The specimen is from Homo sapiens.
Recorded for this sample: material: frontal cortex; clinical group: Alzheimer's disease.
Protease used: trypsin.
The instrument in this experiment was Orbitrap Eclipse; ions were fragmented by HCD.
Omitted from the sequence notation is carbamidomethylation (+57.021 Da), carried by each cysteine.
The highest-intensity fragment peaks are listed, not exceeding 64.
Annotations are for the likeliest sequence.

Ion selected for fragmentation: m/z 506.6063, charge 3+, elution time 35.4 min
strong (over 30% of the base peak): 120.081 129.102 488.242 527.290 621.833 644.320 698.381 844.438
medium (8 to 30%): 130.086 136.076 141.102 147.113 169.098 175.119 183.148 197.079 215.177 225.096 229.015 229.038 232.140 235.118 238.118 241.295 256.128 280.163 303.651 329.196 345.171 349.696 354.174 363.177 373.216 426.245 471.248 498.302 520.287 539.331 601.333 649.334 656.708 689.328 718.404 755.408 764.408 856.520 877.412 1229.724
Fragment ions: y6 = 698.381, y4 = 488.242, y3 = 373.216, b6-H2O++ = 345.171, y1 = 175.119, b6++ = 354.174, y6++ = 349.696, y5 = 601.333, b5++ = 303.651, internal-PHQ = 363.177, b6-H2O = 689.328
Matches:
  KDPHQTLPLDTPR, probability 99%
Chemical formula: C66H108N20O21
Calculated mass: 1516.7998 Da
Precursor error: -1.8 ppm
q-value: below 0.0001
Precursor neutral mass: 1516.797 Da
Residues the ladder does not order: K1-Q5, T11-P12